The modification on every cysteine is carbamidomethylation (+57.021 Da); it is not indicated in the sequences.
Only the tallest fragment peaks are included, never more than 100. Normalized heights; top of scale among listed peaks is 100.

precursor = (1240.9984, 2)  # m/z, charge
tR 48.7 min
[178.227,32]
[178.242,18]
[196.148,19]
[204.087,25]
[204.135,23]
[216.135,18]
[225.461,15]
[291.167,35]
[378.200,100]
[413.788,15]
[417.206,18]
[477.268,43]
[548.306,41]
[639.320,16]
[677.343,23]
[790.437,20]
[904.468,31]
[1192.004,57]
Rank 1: SKFDS[Phospho]DEEDEDAENLEAVSSGK
Confidence: highly likely, 85%
Chemical formula: C97H150N25O49P
Mass error: +2.8 ppm
Backbone bonds with an ion: 9 of 21
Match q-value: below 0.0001
Protein match: Arginine/serine-rich protein PNISR (Pnisr, A2AJT4)
Protein positions: 286-307
Taxon: Mus musculus
Measured neutral mass: 2479.982 Da
Order not shown by the fragments: S1-K2, F3-E13, G21-K22
Marked peaks:
- y2, 204.135
- b2, 216.135
- y3, 291.167
- y4, 378.200
- y5, 477.268
- y6, 548.306
- y7, 677.343
- y8, 790.437
- y9, 904.468
- prec-H3PO4^2, 1192.004

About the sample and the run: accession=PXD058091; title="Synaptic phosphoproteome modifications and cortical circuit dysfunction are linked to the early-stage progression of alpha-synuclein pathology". Sample species: Mus musculus. Conditions of this sample: strain: C57; material: sensorimotor cortex homogenate; treatment: monomeric alpha-synuclein (control); time: 3 months post-injection; extract: phosphopeptide enrichment (PolyMAC). Proteins were digested with trypsin. Fragmentation was carried out by HCD, with Orbitrap Fusion Lumos as the instrument.